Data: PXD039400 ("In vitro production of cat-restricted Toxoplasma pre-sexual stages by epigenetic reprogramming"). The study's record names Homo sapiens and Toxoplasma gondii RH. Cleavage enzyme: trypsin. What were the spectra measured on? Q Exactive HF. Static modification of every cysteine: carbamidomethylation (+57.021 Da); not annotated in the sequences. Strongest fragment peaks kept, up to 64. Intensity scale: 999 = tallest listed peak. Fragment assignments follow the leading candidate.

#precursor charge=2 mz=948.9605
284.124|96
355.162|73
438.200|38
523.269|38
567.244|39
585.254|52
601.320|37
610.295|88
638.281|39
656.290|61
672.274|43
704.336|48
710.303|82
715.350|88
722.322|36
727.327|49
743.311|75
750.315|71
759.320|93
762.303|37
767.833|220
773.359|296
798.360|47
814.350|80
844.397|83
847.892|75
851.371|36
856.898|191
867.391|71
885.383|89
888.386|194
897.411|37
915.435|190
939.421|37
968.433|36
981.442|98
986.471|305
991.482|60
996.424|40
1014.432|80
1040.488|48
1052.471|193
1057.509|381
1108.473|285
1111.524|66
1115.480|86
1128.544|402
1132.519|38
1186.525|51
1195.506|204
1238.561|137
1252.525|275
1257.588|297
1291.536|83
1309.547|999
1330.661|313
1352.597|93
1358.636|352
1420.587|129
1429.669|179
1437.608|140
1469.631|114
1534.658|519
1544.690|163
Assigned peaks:
715.35 → y6
844.40 → y7 +E
915.44 → y8 +A
986.47 → y9 +A
1057.51 → y10 +A
1128.54 → y11 +A
1257.59 → y12 +E
1358.64 → y13 +T
1429.67 → y14 +A
1544.69 → y15 +D
856.90 → y17 2+ +PA
1040.49 → y10-NH3
1111.52 → y11-NH3
847.89 → y17-H2O 2+
867.39 → b18-NH3 2+
284.12 → internal PAD
355.16 → internal APAD
585.25 → internal PADATE
Peptide: LAPADATEAAAAENHGYPK
Confidence in the match: firm
Modifications: none; Elemental formula: C82H125N23O29; Theoretical neutral mass: 1895.9014 Da; Mass error: +2.7 ppm; Share of listed intensity explained: 35%; From protein: acid phosphatase (BN1205_070530, A0A0F7VDV9); Residues: 160-178; Organism: Toxoplasma gondii